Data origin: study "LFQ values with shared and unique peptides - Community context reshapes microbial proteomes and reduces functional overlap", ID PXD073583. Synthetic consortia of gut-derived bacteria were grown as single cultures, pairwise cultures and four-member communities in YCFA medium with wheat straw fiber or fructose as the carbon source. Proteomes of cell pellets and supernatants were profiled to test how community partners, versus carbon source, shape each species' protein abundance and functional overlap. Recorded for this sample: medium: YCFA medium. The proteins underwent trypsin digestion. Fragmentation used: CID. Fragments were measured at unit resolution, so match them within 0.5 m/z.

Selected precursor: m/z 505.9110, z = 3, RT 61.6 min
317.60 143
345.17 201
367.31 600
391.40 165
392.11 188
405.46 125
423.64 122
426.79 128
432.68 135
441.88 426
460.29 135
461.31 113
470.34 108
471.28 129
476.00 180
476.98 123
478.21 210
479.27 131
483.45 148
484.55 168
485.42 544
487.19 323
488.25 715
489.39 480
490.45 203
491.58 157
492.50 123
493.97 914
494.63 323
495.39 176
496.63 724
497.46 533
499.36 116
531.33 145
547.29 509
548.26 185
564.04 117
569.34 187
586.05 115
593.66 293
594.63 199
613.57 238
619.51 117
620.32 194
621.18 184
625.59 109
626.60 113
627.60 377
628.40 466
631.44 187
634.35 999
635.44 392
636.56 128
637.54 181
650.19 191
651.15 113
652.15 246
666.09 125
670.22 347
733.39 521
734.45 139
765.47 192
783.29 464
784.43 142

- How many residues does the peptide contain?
  It contains 13 residues.

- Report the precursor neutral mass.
  1514.711 Da [(m/z − 1.00728) × 3].

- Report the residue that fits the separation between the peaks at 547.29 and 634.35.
  Observed difference: 87.06. Matching residue: serine (S). Residue mass: 87.03.

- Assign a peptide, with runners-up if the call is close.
  EFTEYIVSGDLDK
Confidence in the match: 99%

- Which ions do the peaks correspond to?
  * 317.60 = y6 2+
* 367.31 = y7 2+
* 441.88 = b7 2+
* 485.42 = b8 2+
* 547.29 = y5
* 548.26 = y5 isotope
* 620.32 = y11 2+
* 634.35 = y6
* 635.44 = y6 isotope
* 670.22 = b5
* 733.39 = y7
* 734.45 = y7 isotope
* 783.29 = b6
* 784.43 = b6 isotope

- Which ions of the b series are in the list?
  b5, b6, b7 and b8.

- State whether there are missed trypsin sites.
  Zero missed sites.